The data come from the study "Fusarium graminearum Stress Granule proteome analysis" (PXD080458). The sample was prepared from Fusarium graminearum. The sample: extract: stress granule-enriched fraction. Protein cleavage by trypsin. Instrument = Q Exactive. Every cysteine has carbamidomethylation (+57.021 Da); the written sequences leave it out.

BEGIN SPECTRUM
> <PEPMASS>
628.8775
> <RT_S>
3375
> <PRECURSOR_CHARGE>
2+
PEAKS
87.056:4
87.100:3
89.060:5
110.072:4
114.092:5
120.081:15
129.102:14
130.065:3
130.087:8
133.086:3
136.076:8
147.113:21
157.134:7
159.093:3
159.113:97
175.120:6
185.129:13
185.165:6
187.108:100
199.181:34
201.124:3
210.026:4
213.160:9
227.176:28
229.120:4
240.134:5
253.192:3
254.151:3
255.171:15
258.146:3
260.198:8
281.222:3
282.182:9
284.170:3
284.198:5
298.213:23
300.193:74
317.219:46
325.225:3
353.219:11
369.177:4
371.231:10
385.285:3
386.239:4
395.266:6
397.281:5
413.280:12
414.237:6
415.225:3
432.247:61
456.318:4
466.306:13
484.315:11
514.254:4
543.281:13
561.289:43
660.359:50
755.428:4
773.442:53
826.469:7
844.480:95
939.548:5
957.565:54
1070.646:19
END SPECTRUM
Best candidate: VSLLAADRKQR (almost certain, 99%)
Modifications: none | Molecular formula: C53H97N19O16 | Calculated mass: 1255.7361 Da | Share of listed intensity explained: 61% | Bonds covered: 5 of 10 | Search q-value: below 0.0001 | Protein match: NACHT domain-containing protein (FUG_LOCUS114681, A0A4E9D5H1)
Interpreted peaks: 175.120 (y1) | 773.442 (y6) | 844.480 (y7) | 957.565 (y8) | 1070.646 (y9) | 187.108 (b2) | 300.193 (b3) | 413.280 (b4) | 484.315 (b5) | 755.428 (y6-H2O) | 939.548 (y8-H2O) | 282.182 (b3-H2O) | 395.266 (b4-H2O) | 466.306 (b5-H2O) | 159.113 (a2) | 385.285 (a4) | 456.318 (a5) | 157.134 (LA-CO internal) | 185.129 (LA internal) | 199.181 (LL-CO internal) | 201.124 (SL internal) | 227.176 (LL internal) | 298.213 (LLA internal)